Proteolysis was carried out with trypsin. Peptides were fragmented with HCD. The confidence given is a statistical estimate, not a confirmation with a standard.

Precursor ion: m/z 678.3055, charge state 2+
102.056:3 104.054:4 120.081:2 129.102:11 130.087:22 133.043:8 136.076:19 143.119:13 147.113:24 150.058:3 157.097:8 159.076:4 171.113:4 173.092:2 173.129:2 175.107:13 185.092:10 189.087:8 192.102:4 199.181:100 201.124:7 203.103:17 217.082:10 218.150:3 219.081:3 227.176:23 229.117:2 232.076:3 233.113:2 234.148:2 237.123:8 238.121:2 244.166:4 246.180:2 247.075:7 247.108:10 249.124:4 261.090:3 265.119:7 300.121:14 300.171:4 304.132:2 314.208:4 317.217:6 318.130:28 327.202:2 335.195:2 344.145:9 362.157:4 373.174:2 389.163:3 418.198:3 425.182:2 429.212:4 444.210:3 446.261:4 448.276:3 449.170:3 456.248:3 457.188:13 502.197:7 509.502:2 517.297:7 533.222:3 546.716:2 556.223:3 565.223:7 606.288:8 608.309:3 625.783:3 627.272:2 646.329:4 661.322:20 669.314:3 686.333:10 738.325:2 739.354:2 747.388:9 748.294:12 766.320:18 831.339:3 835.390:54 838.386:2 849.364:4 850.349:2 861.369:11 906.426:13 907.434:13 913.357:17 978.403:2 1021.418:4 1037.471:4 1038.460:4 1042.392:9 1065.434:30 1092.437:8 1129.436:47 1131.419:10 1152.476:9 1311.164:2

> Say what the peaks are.
102.056 [imm. E], 104.054 [imm. M], 129.102 [y1-H2O], 130.087 [y1-NH3], 133.043 [imm. C(cam)], 147.113 [y1], 199.181 [a2], 227.176 [b2], 246.180 [y2], 314.208 [b3], 317.217 [y3], 425.182 [y7-CH4SO^2], 446.261 [y4], 457.188 [y7^2], 533.222 [y9-CH4SO^2], 556.223 [y9-H2O^2], 565.223 [y9^2], 606.288 [y5], 766.320 [y6], 849.364 [y7-CH4SO], 913.357 [y7], 978.403 [y8-CH4SO], 1042.392 [y8], 1065.434 [y9-CH4SO], 1092.437 [b9-H2O], 1129.436 [y9]

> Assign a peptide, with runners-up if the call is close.
LISEM(ox)C(cam)C(cam)EAVK (confident)

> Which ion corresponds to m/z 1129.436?
The peak at m/z 1129.436 is y9: the last 9 residues (SEMCCEAVK), charge 1+.

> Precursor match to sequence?
The m/z calculates to 678.3038, so the error is +2.5 ppm.

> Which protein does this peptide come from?
Nucleolar complex protein 3 homolog (NOC3L, Q8WTT2), residues 376 to 386.

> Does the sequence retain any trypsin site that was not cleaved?
Missed sites: 0.